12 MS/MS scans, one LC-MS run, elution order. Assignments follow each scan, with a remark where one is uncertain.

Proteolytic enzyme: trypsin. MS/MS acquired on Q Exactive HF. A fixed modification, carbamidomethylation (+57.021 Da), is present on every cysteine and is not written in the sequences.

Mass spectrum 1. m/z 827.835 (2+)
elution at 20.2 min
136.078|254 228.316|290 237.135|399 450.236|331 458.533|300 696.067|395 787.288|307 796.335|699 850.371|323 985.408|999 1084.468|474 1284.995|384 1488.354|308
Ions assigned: y4 = 450.236, y9 = 985.408, y10 +V = 1084.468
Matches:
  DM[+15.9949]GNHVSMMADSTSR, possible

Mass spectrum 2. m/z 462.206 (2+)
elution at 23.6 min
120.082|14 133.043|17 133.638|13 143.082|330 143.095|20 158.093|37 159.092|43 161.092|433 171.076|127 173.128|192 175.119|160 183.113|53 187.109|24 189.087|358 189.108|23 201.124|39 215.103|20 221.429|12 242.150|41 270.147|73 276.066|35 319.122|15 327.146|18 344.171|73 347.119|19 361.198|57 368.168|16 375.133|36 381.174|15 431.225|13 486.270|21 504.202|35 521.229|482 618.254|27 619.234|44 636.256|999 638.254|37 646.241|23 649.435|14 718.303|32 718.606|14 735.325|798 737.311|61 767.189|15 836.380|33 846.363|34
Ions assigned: y1 +R = 175.119, y2 +W = 361.198, y3 +C = 521.229, y4 +D = 636.256, y5 +V = 735.325, y5++ = 368.168, y6 +T = 836.380, b2 +ST = 189.087, y1-NH3 = 158.093, y2-NH3 = 344.171, y3-NH3 = 504.202, y4-NH3 = 619.234, y5-NH3 = 718.303, b2-H2O = 171.076, b3-H2O = 270.147, a2 = 161.092, int TV-CO = 173.128, int TV-H2O = 183.113, int VD-CO = 187.109, int TV = 201.124, int VD = 215.103, int DC = 276.066, int CW-CO = 319.122, int CW = 347.119, int VDC = 375.133, imm(C(cam)) = 133.043, imm(W) = 159.092
Matches:
  STVDCWR, confident
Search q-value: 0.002
Residues the ladder does not order: none

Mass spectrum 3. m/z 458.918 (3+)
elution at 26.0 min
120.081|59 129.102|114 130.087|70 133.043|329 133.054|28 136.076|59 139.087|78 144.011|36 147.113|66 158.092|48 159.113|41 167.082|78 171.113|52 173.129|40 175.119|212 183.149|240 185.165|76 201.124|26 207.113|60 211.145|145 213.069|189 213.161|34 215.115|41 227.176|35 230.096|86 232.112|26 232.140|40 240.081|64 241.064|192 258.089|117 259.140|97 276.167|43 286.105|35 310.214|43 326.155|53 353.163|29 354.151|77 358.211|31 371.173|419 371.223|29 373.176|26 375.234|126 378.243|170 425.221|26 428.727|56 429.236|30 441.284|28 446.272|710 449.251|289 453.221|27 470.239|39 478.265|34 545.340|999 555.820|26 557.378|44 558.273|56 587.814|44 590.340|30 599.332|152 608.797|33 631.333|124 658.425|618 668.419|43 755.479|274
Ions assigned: no assignments
Matches: no reliable match

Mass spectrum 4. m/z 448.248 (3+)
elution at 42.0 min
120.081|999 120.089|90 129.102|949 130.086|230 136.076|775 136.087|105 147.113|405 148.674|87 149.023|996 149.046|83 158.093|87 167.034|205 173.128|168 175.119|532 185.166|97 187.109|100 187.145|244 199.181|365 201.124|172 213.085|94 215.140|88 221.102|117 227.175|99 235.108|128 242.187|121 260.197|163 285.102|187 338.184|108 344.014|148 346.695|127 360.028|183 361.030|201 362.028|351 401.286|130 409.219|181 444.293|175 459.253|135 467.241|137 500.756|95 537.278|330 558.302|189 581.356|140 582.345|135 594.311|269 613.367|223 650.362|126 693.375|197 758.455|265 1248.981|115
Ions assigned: y1 +R = 175.119, y2 +Y = 338.184, y3 +A = 409.219, y4 +Q = 537.278, y5 +I = 650.362, b2 +M[+15.9949]H = 285.102, b5 +PIV = 594.311, b6 +V = 693.375, y1-NH3 = 158.093, b2-CH4SO = 221.102, b8-NH3++ = 459.253, imm(Y) = 136.076
Matches:
  M[+15.9949]HPIVVIQAYR, confident
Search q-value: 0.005
Residues the ladder does not order: M1-H2, P3-V5

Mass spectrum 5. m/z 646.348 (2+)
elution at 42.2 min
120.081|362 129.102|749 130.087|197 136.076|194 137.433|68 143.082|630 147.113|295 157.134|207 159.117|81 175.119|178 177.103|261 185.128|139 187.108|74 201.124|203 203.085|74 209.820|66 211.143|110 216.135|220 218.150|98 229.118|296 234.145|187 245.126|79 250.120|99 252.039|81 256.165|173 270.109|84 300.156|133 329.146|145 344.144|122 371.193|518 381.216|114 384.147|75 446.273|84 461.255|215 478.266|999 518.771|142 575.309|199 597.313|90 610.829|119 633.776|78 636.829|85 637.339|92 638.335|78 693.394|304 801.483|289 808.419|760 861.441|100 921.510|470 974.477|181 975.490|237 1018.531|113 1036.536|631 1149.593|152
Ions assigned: no assignments
Matches: no peptide assigned

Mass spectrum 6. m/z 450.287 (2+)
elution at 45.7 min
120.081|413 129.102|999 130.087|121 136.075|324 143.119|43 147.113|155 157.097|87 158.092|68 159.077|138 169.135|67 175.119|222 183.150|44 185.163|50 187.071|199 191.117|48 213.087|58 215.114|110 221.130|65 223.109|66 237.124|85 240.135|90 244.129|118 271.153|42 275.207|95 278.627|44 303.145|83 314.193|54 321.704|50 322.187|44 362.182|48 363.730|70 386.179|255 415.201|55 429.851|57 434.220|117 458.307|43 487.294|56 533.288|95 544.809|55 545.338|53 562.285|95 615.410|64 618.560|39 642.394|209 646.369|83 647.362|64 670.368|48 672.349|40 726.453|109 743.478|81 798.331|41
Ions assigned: no assignments
Matches: unknown

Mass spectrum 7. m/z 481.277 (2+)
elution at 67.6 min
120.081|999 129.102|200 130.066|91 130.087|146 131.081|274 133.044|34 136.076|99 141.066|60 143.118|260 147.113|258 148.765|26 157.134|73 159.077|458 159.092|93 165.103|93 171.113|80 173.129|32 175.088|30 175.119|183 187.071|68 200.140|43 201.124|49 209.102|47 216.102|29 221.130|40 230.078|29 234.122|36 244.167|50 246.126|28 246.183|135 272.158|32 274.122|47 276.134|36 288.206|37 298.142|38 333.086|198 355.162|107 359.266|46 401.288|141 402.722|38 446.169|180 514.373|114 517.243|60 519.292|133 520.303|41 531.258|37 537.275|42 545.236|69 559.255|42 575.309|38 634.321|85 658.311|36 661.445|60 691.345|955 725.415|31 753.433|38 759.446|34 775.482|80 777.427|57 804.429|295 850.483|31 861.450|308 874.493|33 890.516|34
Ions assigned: y1 +R = 175.119, y2 +L = 288.206, y3 +I = 401.288, y4 +I = 514.373, y5 +F = 661.445, y6 +N = 775.482, y7 +D = 890.516, b2 +AD = 187.071, a2 = 159.077, imm(F) = 120.081
Matches:
  ADNFIILR, confident
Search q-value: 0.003
Residues the ladder does not order: none

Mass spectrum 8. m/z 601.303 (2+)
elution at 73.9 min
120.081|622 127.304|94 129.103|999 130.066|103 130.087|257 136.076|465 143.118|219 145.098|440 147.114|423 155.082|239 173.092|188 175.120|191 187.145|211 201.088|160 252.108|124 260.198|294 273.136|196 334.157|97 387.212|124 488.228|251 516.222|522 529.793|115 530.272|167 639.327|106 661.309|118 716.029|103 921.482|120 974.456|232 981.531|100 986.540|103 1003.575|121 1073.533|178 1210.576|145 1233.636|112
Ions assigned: no assignments
Matches: no peptide assigned

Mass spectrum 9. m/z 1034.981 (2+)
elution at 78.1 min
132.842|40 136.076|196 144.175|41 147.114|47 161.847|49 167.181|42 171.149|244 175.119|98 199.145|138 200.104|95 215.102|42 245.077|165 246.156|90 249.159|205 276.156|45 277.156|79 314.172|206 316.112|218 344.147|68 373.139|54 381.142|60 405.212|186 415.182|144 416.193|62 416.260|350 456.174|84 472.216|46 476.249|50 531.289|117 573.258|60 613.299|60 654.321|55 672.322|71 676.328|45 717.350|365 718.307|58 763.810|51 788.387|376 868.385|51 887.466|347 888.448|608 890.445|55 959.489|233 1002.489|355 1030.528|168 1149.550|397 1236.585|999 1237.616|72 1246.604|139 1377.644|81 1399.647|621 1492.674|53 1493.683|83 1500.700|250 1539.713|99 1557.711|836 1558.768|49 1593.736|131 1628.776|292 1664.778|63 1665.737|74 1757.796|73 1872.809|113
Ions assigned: y1 +K = 147.114, y2 +E = 276.156, y7 = 888.448, y8 +A = 959.489, y9 +A = 1030.528, y11 +SE = 1246.604, y12 +M = 1377.644, y13 +D = 1492.674, y14 +T = 1593.736, b2 +YI = 277.156, b3 +Q = 405.212, b4 +A = 476.249, a2 = 249.159, int PECIL = 613.299, imm(Y) = 136.076, y13 isotope = 1493.683
Matches:
  YIQATDMSEAAPECILEK, confident
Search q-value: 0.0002
Residues the ladder does not order: Y1-I2, S8-E9, P12-L16

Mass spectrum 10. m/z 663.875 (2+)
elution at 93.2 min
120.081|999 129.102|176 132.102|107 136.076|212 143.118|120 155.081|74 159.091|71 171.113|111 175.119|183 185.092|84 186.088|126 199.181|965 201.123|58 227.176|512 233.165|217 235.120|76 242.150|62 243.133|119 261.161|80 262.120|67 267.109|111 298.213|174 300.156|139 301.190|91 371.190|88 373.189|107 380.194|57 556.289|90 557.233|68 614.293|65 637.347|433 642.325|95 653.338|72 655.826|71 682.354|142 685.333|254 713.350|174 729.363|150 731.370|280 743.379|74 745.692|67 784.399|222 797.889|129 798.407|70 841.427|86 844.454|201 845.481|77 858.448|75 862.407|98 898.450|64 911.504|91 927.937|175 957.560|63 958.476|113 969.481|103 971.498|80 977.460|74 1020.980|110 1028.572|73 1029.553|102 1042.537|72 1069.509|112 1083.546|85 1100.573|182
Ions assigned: y1 +L = 132.102, y6 = 682.354, y10 = 1100.573, b2 +LL = 227.176, b3 +A = 298.213, b8 = 911.504, y2-H2O = 242.150, y2-NH3 = 243.133, y3-NH3 = 300.156, y10-NH3 = 1083.546, a2 = 199.181, int LHE = 380.194, imm(Y) = 136.076
Matches:
  LLAAYLHEVGQL, likely

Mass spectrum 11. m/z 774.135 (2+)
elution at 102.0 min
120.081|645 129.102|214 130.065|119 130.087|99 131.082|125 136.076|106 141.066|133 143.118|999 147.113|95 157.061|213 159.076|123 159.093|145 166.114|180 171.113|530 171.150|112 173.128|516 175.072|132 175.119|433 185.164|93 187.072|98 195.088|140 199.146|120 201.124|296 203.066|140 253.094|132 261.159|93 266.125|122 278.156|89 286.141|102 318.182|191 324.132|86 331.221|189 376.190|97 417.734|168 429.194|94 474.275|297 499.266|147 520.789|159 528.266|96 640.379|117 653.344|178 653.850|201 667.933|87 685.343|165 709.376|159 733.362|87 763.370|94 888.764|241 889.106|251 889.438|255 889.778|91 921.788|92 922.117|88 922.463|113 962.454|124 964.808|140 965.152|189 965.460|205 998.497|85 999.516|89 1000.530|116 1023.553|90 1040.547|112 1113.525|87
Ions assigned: no assignments
Matches: no confident match

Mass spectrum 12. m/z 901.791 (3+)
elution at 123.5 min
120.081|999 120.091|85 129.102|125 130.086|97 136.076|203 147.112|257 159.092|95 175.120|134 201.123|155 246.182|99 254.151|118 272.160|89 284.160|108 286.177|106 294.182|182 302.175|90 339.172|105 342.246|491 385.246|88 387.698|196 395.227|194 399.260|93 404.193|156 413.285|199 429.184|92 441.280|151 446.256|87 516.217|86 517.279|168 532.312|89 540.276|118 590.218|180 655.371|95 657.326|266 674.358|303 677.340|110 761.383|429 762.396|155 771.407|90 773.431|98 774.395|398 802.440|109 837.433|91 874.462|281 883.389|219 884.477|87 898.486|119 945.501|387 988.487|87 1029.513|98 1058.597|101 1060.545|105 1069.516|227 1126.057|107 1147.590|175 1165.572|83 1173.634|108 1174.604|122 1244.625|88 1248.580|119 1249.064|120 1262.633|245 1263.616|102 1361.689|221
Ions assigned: y1 +K = 147.112, y2 +V = 246.182, y4 +EA = 446.256, y6 +PM = 674.358, y7 +S = 761.383, y8 +L = 874.462, y9 +A = 945.501, y10 +I = 1058.597, y11 +D = 1173.634, b3 +TSL = 302.175, b12 = 1165.572, y1-H2O = 129.102, y1-NH3 = 130.086, y6-NH3 = 657.326, b3-H2O = 284.160, int ALS-H2O = 254.151, int ALS = 272.160, int IALS = 385.246, imm(F) = 120.081, imm(Y) = 136.076
Matches:
  TSLYLAASASAEFFADIALSPMEAVK, probable
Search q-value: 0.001
Residues the ladder does not order: T1-L3, Y4-E12, F13-A15, P21-M22, E23-A24